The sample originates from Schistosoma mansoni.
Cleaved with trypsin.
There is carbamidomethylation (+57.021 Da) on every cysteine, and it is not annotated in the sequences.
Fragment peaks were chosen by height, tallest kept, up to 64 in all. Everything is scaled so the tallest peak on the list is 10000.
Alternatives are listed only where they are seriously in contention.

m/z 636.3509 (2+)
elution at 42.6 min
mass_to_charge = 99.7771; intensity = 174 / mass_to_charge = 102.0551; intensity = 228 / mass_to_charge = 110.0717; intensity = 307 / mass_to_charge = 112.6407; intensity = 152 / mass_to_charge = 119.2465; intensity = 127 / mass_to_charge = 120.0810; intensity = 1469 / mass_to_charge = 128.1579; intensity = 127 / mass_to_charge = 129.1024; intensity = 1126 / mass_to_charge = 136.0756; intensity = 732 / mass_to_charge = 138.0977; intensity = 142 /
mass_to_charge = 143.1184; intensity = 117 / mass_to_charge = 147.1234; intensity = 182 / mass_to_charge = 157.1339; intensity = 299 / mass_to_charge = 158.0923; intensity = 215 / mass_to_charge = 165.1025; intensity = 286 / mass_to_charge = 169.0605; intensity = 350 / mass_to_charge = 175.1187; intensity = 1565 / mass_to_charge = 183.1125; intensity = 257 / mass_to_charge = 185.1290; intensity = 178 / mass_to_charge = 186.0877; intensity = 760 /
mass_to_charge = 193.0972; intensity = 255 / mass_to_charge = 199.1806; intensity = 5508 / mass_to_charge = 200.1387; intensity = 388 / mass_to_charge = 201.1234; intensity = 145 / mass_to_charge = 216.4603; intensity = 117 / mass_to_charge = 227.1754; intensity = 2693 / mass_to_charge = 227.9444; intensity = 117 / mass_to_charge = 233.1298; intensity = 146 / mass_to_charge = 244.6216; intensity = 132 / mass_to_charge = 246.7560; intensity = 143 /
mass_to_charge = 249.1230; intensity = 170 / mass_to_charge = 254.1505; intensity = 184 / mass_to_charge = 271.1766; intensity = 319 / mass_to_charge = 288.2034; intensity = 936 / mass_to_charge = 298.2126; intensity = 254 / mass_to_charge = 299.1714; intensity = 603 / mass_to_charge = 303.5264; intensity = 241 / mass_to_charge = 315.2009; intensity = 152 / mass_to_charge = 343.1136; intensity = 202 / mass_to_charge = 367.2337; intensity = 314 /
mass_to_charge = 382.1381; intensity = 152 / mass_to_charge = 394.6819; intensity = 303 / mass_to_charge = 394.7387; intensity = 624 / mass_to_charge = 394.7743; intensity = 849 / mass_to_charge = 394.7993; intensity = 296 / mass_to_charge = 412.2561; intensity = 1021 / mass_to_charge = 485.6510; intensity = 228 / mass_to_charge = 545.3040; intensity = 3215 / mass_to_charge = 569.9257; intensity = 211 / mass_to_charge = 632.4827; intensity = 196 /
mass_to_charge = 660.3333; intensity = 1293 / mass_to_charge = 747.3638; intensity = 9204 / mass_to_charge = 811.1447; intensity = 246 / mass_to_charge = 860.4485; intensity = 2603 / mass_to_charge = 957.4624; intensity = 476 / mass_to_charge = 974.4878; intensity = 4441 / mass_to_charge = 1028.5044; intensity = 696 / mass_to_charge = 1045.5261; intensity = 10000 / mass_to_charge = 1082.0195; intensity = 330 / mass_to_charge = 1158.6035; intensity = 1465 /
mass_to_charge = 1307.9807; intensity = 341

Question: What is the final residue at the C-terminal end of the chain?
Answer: Arginine (R)

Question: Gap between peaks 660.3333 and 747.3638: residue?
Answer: The two peaks differ by 87.0305; this matches serine (S), residue mass 87.0320.

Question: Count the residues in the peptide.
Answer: Residues: 11.

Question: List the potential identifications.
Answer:
* ILANISDQEIR (prob. 99%)

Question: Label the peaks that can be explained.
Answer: 175.12: y1, 288.20: y2, 545.30: y4, 660.33: y5, 747.36: y6, 860.45: y7, 974.49: y8, 1045.53: y9, 1158.60: y10, 227.18: b2, 298.21: b3, 412.26: b4, 158.09: y1-NH3, 271.18: y2-NH3, 957.46: y8-NH3, 1028.50: y9-NH3, 199.18: a2, 157.13: LA-CO internal, 183.11: IS-H2O internal, 185.13: LA internal, 186.09: AN internal, 201.12: IS internal, 299.17: LAN internal, 102.06: E immonium

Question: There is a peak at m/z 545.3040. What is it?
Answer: The signal at m/z 545.3040 is annotated y4: the last 4 residues (QEIR), charge 1+.

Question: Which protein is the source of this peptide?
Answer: DNA repair nuclease/redox regulator APEX1 (A0A3Q0KFT6), residues 287 to 297.